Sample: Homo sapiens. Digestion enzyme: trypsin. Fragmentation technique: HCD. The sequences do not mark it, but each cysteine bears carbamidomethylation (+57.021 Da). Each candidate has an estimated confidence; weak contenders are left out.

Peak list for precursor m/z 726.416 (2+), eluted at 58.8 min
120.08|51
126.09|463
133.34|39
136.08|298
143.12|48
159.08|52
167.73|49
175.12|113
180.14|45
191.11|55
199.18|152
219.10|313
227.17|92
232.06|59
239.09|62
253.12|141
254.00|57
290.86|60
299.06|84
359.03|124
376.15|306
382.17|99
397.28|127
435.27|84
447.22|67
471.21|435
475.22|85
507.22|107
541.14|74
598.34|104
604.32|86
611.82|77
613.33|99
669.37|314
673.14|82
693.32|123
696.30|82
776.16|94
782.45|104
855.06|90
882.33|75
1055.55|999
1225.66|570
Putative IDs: {"ILK(ac)GDTLAYFLR": "fairly high", "(ac)-ILKGDTLAYFLR": "very low"}
Too few site-determining ions to place the modification firmly.
Modifications: acetylation on K3; Intensity explained: 56%; From protein: LRP2-binding protein (LRP2BP, Q9P2M1); Protein positions: 54-65; Measured neutral mass: 1450.817 Da
Explained peaks (first sequence):
120.08|51 F immonium
126.09|463 K(ac)-17 immonium
133.34|39 none
136.08|298 Y immonium
143.12|48 K(ac) immonium
159.08|52 none
167.73|49 none
175.12|113 y1
180.14|45 none
191.11|55 none
199.18|152 a2
219.10|313 none
227.17|92 b2
232.06|59 none
239.09|62 none
253.12|141 none
254.00|57 none
290.86|60 none
299.06|84 none
359.03|124 none
376.15|306 none
382.17|99 none
397.28|127 b3
435.27|84 y3
447.22|67 none
471.21|435 none
475.22|85 none
507.22|107 none
541.14|74 none
598.34|104 y4
604.32|86 y10-18^2+
611.82|77 none
613.33|99 y10^2+
669.37|314 y5
673.14|82 none
693.32|123 none
696.30|82 none
776.16|94 none
782.45|104 y6
855.06|90 none
882.33|75 none
1055.55|999 y9
1225.66|570 y10